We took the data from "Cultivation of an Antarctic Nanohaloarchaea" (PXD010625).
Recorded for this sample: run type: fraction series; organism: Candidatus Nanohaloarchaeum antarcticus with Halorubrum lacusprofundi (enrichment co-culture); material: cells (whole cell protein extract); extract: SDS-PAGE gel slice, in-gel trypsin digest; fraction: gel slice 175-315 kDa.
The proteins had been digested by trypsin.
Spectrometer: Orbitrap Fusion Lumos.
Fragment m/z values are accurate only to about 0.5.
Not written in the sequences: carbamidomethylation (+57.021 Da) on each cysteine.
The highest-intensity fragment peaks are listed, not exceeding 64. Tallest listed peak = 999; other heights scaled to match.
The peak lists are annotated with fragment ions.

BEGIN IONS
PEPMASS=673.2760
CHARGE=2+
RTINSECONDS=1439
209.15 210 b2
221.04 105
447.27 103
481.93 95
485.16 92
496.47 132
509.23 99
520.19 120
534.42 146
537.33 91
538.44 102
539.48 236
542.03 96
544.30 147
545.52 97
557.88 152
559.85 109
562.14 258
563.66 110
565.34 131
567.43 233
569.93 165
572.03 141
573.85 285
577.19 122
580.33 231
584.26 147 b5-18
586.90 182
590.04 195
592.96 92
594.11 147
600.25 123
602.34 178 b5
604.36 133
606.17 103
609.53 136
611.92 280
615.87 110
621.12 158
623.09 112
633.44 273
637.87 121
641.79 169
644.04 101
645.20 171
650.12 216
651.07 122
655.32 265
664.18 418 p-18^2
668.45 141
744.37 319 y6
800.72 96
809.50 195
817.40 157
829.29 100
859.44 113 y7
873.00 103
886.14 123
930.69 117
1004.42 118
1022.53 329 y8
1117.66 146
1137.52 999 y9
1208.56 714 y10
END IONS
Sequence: HADYDYEYGGR
ID confidence: secure, 99%
Precursor error: +0.3 ppm
Share of listed intensity explained: 30%
Backbone bonds with an ion: 5 of 10
Measured neutral mass: 1344.537 Da